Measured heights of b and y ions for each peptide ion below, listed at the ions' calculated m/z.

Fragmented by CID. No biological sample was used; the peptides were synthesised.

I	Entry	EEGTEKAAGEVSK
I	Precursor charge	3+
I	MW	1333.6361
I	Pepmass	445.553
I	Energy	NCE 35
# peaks
519.28 100.0 y5
590.31 59.8 y6
538.78 51.9 y11++
295.66 31.0 y6++
459.75 28.7 y9++
260.14 23.2 y5++
395.23 20.3 y8++
333.21 14.9 y3
510.27 10.7 y10++
331.18 8.0 y7++
462.26 7.3 y4
234.14 6.9 y2
661.35 3.6 y7
259.09 2.1 b2
603.30 1.5 y12++
147.11 1.3 y1
231.63 1.2 y4++
167.11 1.0 y3++
316.11 0.6 b3
373.17 0.5 b7++
674.30 0.5 b6
337.65 0.4 b6++
417.16 0.3 b4
745.34 0.3 b7
437.20 0.1 b9++
//

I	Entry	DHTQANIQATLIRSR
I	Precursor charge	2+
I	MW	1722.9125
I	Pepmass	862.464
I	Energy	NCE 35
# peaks
804.95 100.0 y14++
736.42 2.2 y13++
775.41 2.2 b14++
780.36 1.7 b7
979.46 1.5 b9
816.51 1.2 y7
553.24 1.1 b5
685.90 1.1 y12++
745.47 1.1 y6
667.28 0.9 b6
944.56 0.9 y8
1549.81 0.8 b14
482.20 0.6 b4
731.89 0.6 b13++
354.14 0.6 b3
253.09 0.6 b2
1306.68 0.6 b12
908.42 0.5 b8
1462.78 0.5 b13
531.34 0.4 y4
1171.69 0.4 y10
644.42 0.4 y5
490.23 0.4 b9++
1242.73 0.4 y11
262.15 0.3 y2
1193.59 0.3 b11
1057.65 0.3 y9
472.79 0.3 y8++
418.25 0.3 y3
621.87 0.2 y11++
586.35 0.2 y10++
540.76 0.2 b10++
1080.51 0.2 b10
1370.79 0.2 y12
529.33 0.2 y9++
653.84 0.2 b12++
454.71 0.1 b8++
1471.83 0.1 y13
597.30 0.1 b11++
//

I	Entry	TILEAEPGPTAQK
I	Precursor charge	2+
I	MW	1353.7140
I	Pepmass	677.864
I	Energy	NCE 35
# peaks
698.38 100.0 y7
570.80 55.2 y11++
657.35 38.8 b6
827.43 33.9 y8
898.46 31.8 y9
1027.51 22.0 y10
1140.59 19.9 y11
528.30 9.8 b5
544.31 9.5 y5
1080.56 5.9 b11
328.22 5.4 b3
1208.62 5.3 b12
215.14 5.1 b2
1009.52 4.8 b10
601.33 4.2 y6
811.42 3.2 b8
346.21 2.6 y3
754.40 2.1 b7
275.17 1.8 y2
349.70 0.7 y7++
514.26 0.7 y10++
449.74 0.6 y9++
627.34 0.4 y12++
447.26 0.4 y4
908.47 0.3 b9
414.22 0.1 y8++
1253.67 0.1 y12
301.17 0.1 y6++
//

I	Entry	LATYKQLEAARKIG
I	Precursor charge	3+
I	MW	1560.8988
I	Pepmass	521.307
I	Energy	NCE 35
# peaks
689.40 100.0 y12++
724.91 48.0 y13++
509.78 23.4 b9++
638.87 22.3 y11++
308.20 20.8 y6++
615.39 18.1 y6
687.40 13.8 b12++
557.34 13.2 y10++
185.13 8.8 b2
493.29 8.6 y9++
744.44 8.1 y7
544.36 7.3 y5
429.26 4.4 y8++
705.39 4.3 b6
947.52 4.0 b8
286.18 3.6 b3
545.30 3.1 b10++
474.26 3.0 b8++
473.32 2.9 y4
372.72 2.8 y7++
818.48 2.4 b7
857.52 2.3 y8
237.16 2.1 y4++
985.58 2.0 y9
623.35 1.8 b11++
449.24 1.6 b4
189.12 1.6 y2
577.33 1.2 b5
317.22 1.1 y3
272.68 1.0 y5++
409.74 0.9 b7++
353.20 0.7 b6++
1018.56 0.2 b9
289.17 0.2 b5++
1089.59 0.2 b10
1113.67 0.1 y10
159.11 0.1 y3++
//

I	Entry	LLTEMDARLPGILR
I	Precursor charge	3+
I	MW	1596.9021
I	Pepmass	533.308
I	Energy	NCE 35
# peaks
686.37 100.0 y12++
448.30 26.6 y8++
571.33 9.0 y10++
227.18 7.8 b2
635.85 7.7 y11++
555.36 6.7 y5
458.31 5.6 y4
742.92 5.3 y13++
465.74 4.7 b8++
522.28 4.5 b9++
505.81 3.9 y9++
278.18 2.6 y5++
703.33 2.5 b6
457.27 1.7 b4
668.45 1.5 y6
412.78 1.0 y7++
328.22 1.0 b3
588.31 0.8 b5
1043.56 0.7 b9
930.47 0.7 b8
401.29 0.5 y3
655.86 0.4 b12++
334.73 0.4 y6++
201.15 0.3 y3++
288.20 0.3 y2
712.40 0.2 b13++
774.37 0.2 b7
175.12 0.2 y1
599.32 0.1 b11++
824.55 0.1 y7
1197.63 0.1 b11
895.58 0.1 y8
1010.61 0.1 y9
//

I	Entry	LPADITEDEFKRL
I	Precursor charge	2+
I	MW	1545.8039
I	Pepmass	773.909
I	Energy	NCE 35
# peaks
717.37 100.0 y12++
1037.53 43.2 y8
708.36 25.0 b12++
692.41 16.1 y5
1150.61 14.2 y9
807.44 13.6 y6
633.32 13.3 y10++
936.48 13.3 y7
397.21 13.0 b4
668.84 11.3 y11++
1336.67 11.2 y11
1265.64 9.1 y10
563.37 8.0 y4
855.41 7.3 b8
510.29 4.8 b5
575.81 4.2 y9++
288.20 3.4 y2
740.38 2.9 b7
416.30 2.4 y3
1259.62 2.1 b11
519.27 2.1 y8++
984.45 2.0 b9
611.34 1.4 b6
1433.73 1.3 y12
1131.52 1.2 b10
282.18 1.0 b3
630.31 0.5 b11++
468.74 0.3 y7++
1415.72 0.2 b12
404.22 0.2 y6++
//

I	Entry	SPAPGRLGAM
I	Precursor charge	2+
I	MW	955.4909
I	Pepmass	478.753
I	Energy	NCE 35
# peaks
701.38 100.0 y7
386.71 67.0 y8++
351.19 41.0 y7++
256.13 38.6 b3
772.41 21.3 y8
435.24 18.1 y9++
185.09 17.4 b2
604.32 9.1 y6
404.23 6.7 b9++
807.45 4.3 b9
679.39 3.5 b7
391.20 2.7 y4
566.30 2.5 b6
150.06 2.3 y1
410.20 2.2 b5
278.12 2.0 y3
353.18 1.6 b4
221.10 1.4 y2
547.30 1.4 y5
736.41 1.4 b8
368.71 1.3 b8++
340.20 0.6 b7++
869.47 0.4 y9
274.15 0.1 y5++
//

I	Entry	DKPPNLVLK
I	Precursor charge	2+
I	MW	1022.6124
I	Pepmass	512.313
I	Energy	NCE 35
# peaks
780.50 100.0 y7
390.75 33.5 y7++
454.80 17.1 y8++
244.13 9.0 b2
683.45 8.3 y6
877.51 3.0 b8
764.43 2.1 b7
260.20 1.3 y2
472.35 1.2 y4
586.39 0.8 y5
341.18 0.7 b3
439.26 0.7 b8++
665.36 0.6 b6
359.27 0.6 y3
438.23 0.5 b4
552.28 0.5 b5
342.23 0.4 y6++
147.11 0.4 y1
333.18 0.1 b6++
908.59 0.1 y8
//

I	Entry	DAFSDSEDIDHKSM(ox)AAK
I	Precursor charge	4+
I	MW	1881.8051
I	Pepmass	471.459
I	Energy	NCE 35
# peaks
566.25 100.0 y15+++
566.28 100.0 y10++
187.07 10.1 b2
488.22 8.3 y13+++
454.19 7.7 b12+++
449.88 4.8 y12+++
452.22 4.4 y8++
731.83 3.8 y13++
334.14 3.7 b3
289.19 3.3 y3
674.31 2.6 y12++
436.22 2.1 y4
394.71 2.0 y7++
508.76 1.7 y9++
420.87 1.6 y11+++
421.17 1.6 b4
536.20 1.5 b5
775.34 1.3 y14++
589.93 1.2 y16+++
339.51 1.2 y9+++
623.23 0.8 b6
483.20 0.8 b13+++
651.35 0.8 y6
616.74 0.7 b11++
630.80 0.7 y11++
326.18 0.6 y6++
147.11 0.5 y1
262.13 0.5 y5++
377.85 0.5 y10+++
263.47 0.4 y7+++
532.22 0.4 b14+++
752.27 0.3 b7
523.25 0.2 y5
218.15 0.2 y2
724.30 0.2 b13++
867.30 0.2 b8
848.88 0.1 y15++
145.10 0.1 y3++
884.40 0.1 y16++
1095.41 0.1 b10
980.38 0.1 b9
//

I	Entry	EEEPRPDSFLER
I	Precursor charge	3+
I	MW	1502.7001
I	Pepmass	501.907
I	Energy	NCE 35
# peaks
558.79 100.0 y9++
623.31 20.7 y10++
417.25 15.8 y3
510.27 9.6 y8++
432.22 9.2 y7++
304.16 6.2 y2
564.31 3.5 y4
863.43 2.5 y7
282.66 2.3 y4++
209.13 2.2 y3++
651.35 1.6 y5
326.18 1.4 y5++
175.12 0.5 y1
485.19 0.5 b4
259.09 0.5 b2
766.37 0.4 y6
388.14 0.4 b3
470.70 0.3 b8++
687.84 0.3 y11++
369.67 0.3 b6++
665.30 0.3 b11++
383.69 0.2 y6++
600.78 0.1 b10++
544.24 0.1 b9++
427.19 0.1 b7++
641.29 0.1 b5
152.58 0.1 y2++
321.15 0.1 b5++
940.40 0.1 b8
853.37 0.1 b7
//

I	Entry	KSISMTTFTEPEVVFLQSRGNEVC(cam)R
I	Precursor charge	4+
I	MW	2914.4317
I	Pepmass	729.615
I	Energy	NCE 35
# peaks
895.45 100.0 y15++
597.31 79.5 y15+++
896.45 39.0 b8
683.34 19.3 y11++
1126.54 16.3 b10
1010.50 12.6 y17++
959.98 12.3 y16++
782.41 11.6 y13++
563.26 8.1 y4
563.78 8.1 b10++
846.93 7.5 y14++
640.32 7.1 y16+++
553.26 7.1 y9++
676.82 6.5 b12++
489.23 6.1 y8++
677.30 5.4 y5
648.34 5.1 b6
547.29 4.6 b5
997.50 4.5 b9
914.45 4.5 b24+++
905.97 4.4 b16++
849.43 4.3 b15++
929.79 4.3 y24+++
499.25 4.1 b9++
609.80 3.9 y10++
612.30 3.3 b11++
749.39 3.3 b7
756.71 3.0 y19+++
900.78 2.9 y23+++
1013.51 2.7 b18++
977.46 2.6 y8
775.89 2.5 b14++
747.05 2.1 b20+++
790.39 2.1 y20+++
890.43 1.9 y7
416.25 1.8 b4
1084.03 1.5 y18++
734.33 1.4 y6
448.73 1.3 b8++
434.22 1.3 y3
445.72 1.2 y7++
1120.07 1.2 b20++
326.49 1.1 y8+++
329.22 1.1 b3
1134.56 1.0 y19++
339.16 0.9 y5++
1091.56 0.9 b19++
375.20 0.8 b7++
1241.62 0.7 b22++
367.67 0.6 y6++
274.15 0.5 b5++
369.18 0.4 y9+++
282.13 0.4 y4++
335.15 0.4 y2
1352.64 0.4 b12
1250.60 0.3 y21++
1294.12 0.2 y22++
1218.60 0.2 y10
297.48 0.2 y7+++
1223.60 0.1 b11
1105.52 0.1 y9
1563.81 0.1 y13
216.13 0.1 b2
1451.71 0.1 b13
//

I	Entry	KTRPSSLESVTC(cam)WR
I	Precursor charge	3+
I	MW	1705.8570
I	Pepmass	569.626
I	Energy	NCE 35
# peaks
622.28 100.0 y4
543.30 68.5 b10++
789.89 64.9 y13++
808.38 45.5 y6
450.25 42.4 b8++
521.23 31.6 y3
493.77 27.9 b9++
525.76 18.5 y8++
721.35 18.5 y5
739.36 15.5 y12++
593.82 14.9 b11++
899.49 11.6 b8
937.42 11.6 y7
361.18 11.5 y5++
361.20 11.5 y2
385.73 9.4 b7++
311.64 8.2 y4++
770.45 7.7 b7
673.84 6.6 b12++
386.25 6.1 b3
404.69 5.3 y6++
469.21 4.5 y7++
661.31 3.8 y11++
1085.59 3.7 b10
175.12 3.3 y1
657.37 2.7 b6
261.12 2.1 y3++
242.16 2.0 b4++
329.19 1.4 b6++
230.15 1.4 b2
285.67 1.0 b5++
483.30 1.0 b4
986.53 0.9 b9
1137.54 0.6 y9
1050.50 0.5 y8
570.34 0.1 b5
//

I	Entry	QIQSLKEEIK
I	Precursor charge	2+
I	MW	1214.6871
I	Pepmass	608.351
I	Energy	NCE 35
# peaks
956.50 100.0 b8
260.20 81.6 y2
974.55 72.4 y8
846.49 56.5 y7
646.38 32.9 y5
535.30 26.5 b9++
518.28 26.0 y4
1069.59 23.9 b9
487.78 23.0 y8++
242.15 21.1 b2
478.76 18.4 b8++
544.32 17.2 y9++
759.46 14.1 y6
389.24 12.7 y3
827.46 11.7 b7
570.32 9.2 b5
370.21 8.5 b3
1087.64 5.0 y9
423.75 4.4 y7++
698.42 4.2 b6
457.24 2.5 b4
380.23 1.5 y6++
414.23 0.8 b7++
//

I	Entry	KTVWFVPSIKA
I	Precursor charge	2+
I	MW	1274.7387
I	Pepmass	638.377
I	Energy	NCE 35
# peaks
1058.60 100.0 b9
515.30 96.0 b4
515.32 96.0 y5
761.43 93.3 b6
761.46 93.3 y7
1147.65 36.3 y10
947.53 32.7 y8
614.39 32.6 y6
1046.60 25.6 y9
662.37 14.8 b5
218.15 14.6 y2
945.52 14.3 b8
593.85 10.2 b10++
329.22 8.8 b3
858.49 8.5 b7
230.15 5.5 b2
331.23 3.7 y3
418.27 3.3 y4
473.26 3.0 b8++
523.81 1.4 y9++
574.33 1.1 y10++
381.22 0.7 b6++
381.23 0.7 y7++
258.16 0.4 y5++
//